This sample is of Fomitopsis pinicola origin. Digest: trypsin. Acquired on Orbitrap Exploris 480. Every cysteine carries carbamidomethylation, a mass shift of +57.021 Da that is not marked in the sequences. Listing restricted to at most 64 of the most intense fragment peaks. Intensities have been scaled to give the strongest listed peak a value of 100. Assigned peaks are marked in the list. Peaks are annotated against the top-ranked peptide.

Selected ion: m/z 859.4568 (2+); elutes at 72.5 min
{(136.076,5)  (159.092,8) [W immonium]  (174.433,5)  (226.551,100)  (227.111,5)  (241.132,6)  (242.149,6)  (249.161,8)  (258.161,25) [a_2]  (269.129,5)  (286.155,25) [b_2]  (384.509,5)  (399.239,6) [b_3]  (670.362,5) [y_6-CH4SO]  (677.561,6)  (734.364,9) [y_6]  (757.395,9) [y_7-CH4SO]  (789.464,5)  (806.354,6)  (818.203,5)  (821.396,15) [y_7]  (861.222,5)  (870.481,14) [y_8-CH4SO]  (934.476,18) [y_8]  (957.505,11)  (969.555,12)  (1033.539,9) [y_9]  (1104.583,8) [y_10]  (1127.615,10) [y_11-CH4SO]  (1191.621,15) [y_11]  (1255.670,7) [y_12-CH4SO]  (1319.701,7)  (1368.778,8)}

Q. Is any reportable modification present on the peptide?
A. Yes. The peptide carries the following: oxidation on M13.

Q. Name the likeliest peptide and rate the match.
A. WVLQSAVLSGQNM[+15.9949]LR (prob. 99%)

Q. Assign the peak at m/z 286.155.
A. The ion b_2 gives the peak at m/z 286.155; it corresponds to the first 2 residues (WV), charge 1+.

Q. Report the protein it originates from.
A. Beta-mannosidase A (FOMPIDRAFT_63334, S8F5T1, Fomitopsis schrenkii), residues 386 to 400.

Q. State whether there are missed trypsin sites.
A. None were missed.